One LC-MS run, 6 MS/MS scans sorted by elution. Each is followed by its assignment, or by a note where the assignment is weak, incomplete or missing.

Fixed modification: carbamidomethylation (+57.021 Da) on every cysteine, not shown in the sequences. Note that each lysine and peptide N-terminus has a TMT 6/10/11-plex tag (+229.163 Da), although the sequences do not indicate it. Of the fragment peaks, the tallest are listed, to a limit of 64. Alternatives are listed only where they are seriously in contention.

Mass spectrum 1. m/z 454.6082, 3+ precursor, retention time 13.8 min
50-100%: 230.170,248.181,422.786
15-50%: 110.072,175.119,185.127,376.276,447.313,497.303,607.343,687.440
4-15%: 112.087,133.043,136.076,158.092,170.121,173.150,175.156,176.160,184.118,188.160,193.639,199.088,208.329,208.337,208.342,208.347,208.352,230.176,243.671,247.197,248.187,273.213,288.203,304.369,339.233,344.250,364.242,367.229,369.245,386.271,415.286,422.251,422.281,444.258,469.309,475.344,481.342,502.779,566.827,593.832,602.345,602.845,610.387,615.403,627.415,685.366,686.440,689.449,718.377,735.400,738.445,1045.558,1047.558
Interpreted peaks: 376.276: y1, 447.313: y2, 607.343: y3, 735.400: y4, 386.271: b1, 193.639: b1^2, 627.415: b3, 718.377: y4-NH3, 497.303: b2-NH3, 610.387: b3-NH3, 738.445: b4-NH3, 112.087: imm R-NH3, 133.043: imm C(cam), 230.170: whole tag
Best match: RQLQCAK - 90%

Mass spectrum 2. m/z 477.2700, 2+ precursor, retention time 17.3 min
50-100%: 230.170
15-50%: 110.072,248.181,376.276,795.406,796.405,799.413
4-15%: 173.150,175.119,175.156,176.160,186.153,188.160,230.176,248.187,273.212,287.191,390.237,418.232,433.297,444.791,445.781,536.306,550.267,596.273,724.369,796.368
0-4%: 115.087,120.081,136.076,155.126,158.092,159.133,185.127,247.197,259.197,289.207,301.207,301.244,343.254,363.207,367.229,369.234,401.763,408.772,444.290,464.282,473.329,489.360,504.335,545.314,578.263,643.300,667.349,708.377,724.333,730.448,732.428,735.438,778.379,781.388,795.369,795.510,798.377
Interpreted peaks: none
Best match: unknown

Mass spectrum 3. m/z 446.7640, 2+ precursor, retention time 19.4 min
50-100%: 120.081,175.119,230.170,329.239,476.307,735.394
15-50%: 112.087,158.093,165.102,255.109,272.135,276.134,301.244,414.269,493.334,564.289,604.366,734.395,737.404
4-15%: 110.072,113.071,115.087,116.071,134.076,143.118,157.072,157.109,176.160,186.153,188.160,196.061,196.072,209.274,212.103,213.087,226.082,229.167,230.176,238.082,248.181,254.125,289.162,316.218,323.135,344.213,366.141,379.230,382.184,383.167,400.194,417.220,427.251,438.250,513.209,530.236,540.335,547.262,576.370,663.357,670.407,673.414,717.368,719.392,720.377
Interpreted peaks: none
Best match: no reliable match

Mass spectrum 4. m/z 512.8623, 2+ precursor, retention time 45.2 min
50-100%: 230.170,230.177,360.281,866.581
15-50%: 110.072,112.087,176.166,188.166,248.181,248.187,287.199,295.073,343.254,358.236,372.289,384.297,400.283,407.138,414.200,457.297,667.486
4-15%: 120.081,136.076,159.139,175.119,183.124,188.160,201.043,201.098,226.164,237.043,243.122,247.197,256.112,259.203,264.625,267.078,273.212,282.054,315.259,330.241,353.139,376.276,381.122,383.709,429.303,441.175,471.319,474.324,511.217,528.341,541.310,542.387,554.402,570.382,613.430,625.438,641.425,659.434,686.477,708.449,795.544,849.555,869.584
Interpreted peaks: none
Best match: unknown

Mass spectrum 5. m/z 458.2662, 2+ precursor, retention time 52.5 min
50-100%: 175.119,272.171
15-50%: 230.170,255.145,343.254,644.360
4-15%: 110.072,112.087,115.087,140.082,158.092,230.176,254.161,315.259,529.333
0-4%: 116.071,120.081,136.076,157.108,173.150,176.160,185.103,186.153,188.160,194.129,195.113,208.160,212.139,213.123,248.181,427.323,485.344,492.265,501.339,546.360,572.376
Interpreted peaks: none
Best match: no peptide assigned

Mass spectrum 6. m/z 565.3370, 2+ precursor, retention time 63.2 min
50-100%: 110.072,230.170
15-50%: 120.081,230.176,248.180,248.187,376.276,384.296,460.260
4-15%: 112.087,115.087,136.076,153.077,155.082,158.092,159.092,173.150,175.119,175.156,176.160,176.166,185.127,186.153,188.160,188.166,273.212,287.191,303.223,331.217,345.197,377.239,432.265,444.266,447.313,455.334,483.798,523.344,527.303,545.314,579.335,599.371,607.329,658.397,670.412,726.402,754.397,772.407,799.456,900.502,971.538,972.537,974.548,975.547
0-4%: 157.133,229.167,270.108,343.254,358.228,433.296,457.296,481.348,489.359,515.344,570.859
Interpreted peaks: 175.119: y1, 331.217: y2, 460.260: y3, 287.191: b1, 358.228: b2, 599.371: b4, 670.412: b5, 799.456: b6, 158.092: y1-NH3, 112.087: imm R-NH3, 230.170: whole tag
Best match: GAQLAERR - 75%

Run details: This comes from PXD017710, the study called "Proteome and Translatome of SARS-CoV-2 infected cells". Organism: Homo sapiens. Recorded for this sample: run type: fraction series; material: cells; fraction: 6. The sample was digested using trypsin. Mass spectrometer: Q Exactive HF. Fragmentation method: HCD.